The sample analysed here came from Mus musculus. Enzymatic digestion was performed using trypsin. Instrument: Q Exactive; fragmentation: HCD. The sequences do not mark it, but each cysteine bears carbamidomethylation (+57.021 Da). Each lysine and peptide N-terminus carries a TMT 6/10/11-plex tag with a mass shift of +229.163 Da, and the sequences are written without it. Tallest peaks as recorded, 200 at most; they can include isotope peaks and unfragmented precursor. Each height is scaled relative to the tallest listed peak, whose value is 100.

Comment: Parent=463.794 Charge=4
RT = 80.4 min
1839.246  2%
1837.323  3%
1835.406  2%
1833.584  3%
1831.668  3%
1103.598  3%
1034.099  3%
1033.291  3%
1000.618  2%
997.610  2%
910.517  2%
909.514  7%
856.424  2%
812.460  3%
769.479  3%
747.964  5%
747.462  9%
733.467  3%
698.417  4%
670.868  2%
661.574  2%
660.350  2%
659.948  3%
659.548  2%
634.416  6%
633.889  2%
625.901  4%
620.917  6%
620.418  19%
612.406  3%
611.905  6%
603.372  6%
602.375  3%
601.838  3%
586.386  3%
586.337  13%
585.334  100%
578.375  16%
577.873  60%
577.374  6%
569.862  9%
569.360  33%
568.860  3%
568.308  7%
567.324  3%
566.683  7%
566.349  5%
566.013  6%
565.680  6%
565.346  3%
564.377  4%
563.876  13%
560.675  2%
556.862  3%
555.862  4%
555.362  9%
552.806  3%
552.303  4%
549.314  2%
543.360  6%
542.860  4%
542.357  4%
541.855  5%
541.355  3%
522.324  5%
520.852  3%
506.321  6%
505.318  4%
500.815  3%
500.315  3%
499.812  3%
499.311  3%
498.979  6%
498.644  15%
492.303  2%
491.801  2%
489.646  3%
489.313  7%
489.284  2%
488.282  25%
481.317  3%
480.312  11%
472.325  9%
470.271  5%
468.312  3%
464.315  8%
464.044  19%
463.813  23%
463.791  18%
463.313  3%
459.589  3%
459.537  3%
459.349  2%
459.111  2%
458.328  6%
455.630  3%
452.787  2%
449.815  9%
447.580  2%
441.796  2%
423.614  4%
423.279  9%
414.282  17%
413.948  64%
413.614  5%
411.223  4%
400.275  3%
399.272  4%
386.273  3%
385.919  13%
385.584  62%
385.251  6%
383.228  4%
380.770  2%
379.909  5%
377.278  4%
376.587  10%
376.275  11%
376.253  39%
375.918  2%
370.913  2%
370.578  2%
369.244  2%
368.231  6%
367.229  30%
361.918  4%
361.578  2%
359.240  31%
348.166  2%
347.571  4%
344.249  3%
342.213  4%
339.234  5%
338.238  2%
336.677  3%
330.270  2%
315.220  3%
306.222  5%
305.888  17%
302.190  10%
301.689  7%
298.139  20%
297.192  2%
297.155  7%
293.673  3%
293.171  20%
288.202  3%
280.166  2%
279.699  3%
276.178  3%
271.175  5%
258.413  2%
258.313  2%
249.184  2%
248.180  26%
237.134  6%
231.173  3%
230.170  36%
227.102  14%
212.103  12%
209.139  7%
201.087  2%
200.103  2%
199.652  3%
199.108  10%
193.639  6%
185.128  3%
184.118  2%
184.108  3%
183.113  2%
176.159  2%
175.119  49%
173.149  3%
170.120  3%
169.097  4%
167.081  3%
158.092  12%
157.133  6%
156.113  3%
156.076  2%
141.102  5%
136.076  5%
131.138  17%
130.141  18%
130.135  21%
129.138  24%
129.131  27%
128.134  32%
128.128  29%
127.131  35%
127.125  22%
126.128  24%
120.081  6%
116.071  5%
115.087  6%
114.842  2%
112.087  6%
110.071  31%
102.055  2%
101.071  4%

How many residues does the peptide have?
12 residues long.

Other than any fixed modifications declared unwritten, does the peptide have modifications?
No, there is none to report.

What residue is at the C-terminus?
Arginine [R].

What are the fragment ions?
y1 +R 175.12
y2 +I 288.20
y3 +A 359.24
y4 +E 488.28
y5 +P 585.33
y5 2+ 293.17
y6 +I 698.42
y7 +N 812.46
y8 +P 909.51
y9 2+ +K 633.89
b1 +R 386.27
b1 2+ 193.64
b3 +VT 586.39
b4 2+ +K 472.33
b4 3+ 315.22
b5 2+ +P 520.85
b5 3+ 347.57
b6 2+ +N 577.87
b6 3+ 385.58
b7 2+ +I 634.42
b7 3+ 423.28
b8 3+ +P 455.63
b9 2+ +E 747.46
b9 3+ 498.64
b10 3+ +A 522.32
y1-NH3 158.09
y2-NH3 271.18
y3-NH3 342.21
y4-H2O 470.27
y5-H2O 567.32
y5-NH3 568.31
b2-NH3 468.31
b3-NH3 569.36
b7-NH3 2+ 625.90
prec-NH3 4+ 459.54
prec 4+ 463.79
internal AI-CO 157.13
internal PN-CO 184.11
internal AI 185.13
internal PE-CO 199.11
internal EA 201.09
internal PN 212.10
internal PE 227.10
internal PEA 298.14
internal IPEA 411.22
imm. E 102.06
imm. R-NH3 112.09
tag ion 230.17
tag reporter 126.13
tag reporter 127.13
tag reporter 127.13
tag reporter 128.13
tag reporter 128.13
tag reporter 129.13
tag reporter 129.14
tag reporter 130.14
tag reporter 130.14
tag reporter 131.14
tag ion isotope 231.17
y5 2+ isotope 293.67
b6 3+ isotope 385.92
b7 3+ isotope 423.61
prec 4+ isotope 464.04
y4 isotope 489.28
b9 3+ isotope 498.98
b9 3+ 2nd isotope 499.31
b6 2+ isotope 578.38
y5 isotope 586.34
b9 2+ isotope 747.96
y8 isotope 910.52

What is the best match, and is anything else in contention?
RVTKPNIPEAIR, probability 99%

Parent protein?
Erlin-2 (Erlin2, Q8BFZ9), residues 169 to 180.